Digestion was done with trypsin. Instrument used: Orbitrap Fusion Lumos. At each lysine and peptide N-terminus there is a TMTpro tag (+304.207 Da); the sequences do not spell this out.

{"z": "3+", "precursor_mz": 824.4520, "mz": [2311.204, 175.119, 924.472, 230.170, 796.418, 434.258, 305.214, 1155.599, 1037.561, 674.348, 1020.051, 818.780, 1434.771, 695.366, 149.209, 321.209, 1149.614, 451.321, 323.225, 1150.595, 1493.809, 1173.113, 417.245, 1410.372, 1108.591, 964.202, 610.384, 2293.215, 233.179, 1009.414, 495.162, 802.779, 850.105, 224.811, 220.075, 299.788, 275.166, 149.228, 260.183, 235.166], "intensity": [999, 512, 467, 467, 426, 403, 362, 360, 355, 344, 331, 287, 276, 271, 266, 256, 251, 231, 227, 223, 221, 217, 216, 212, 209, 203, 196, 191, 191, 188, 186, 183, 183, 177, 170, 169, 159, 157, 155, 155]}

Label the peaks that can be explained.
y1 175.12
cleaved tag 305.21
y3 417.25
b1 434.26
y5 674.35
b3 695.37
b4 796.42
precursor-NH3+++ 818.78
b5 924.47
b6 1037.56
b7 1108.59
y9 1434.77

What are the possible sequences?
EFNTQLAQKEQELER
Match confidence: confident